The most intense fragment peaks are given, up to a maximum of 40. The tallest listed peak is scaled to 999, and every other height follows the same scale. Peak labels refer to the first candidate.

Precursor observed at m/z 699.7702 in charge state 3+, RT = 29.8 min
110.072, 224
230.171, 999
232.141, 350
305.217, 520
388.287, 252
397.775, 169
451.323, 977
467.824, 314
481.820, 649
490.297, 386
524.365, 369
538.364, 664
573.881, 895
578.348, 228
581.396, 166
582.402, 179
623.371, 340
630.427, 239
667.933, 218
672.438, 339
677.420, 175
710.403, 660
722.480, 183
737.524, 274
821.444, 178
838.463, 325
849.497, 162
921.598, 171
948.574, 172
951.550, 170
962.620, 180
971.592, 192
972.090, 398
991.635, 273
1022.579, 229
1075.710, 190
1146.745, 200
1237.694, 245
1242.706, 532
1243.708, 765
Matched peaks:
- 451.323: y1 +K[+304.2071]
- 623.371: y3 +GD
- 710.403: y4 +S
- 838.463: y5 +Q
- 951.550: y6 +I
- 1022.579: y7 +A
- 737.524: b1 +[+304.2071]-K[+304.2071]
- 397.775: b2++ +G
- 962.620: b4 +PA
- 481.820: b4++
- 1075.710: b5 +L
- 538.364: b5++
- 1146.745: b6 +A
- 573.881: b6++
- 630.427: b7++ +I
- 821.444: y5-NH3
- 305.217: whole tag
Top hit: [+304.2071]-K[+304.2071]GPALAIQSGDK[+304.2071] (confident, 99%)
Monoisotopic mass: 2096.2775 Da
Precursor error: +5.4 ppm
Explained intensity: 48%
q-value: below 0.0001
Precursor neutral mass: 2096.289 Da
Apparently also in the isolation window: [+304.2071]-SSVVTAVK[+304.2071], 2+, precursor 699.95. Ions: b3 578.348, b4 677.420, y4 722.480, b7 948.574

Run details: In terms of species, the sample is from Mus musculus. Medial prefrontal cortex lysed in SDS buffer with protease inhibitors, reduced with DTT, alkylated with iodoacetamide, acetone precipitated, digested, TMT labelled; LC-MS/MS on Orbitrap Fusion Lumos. The sample: material: medial prefrontal cortex. The protease used was trypsin. Tandem mass spectra were obtained on Orbitrap Fusion Lumos.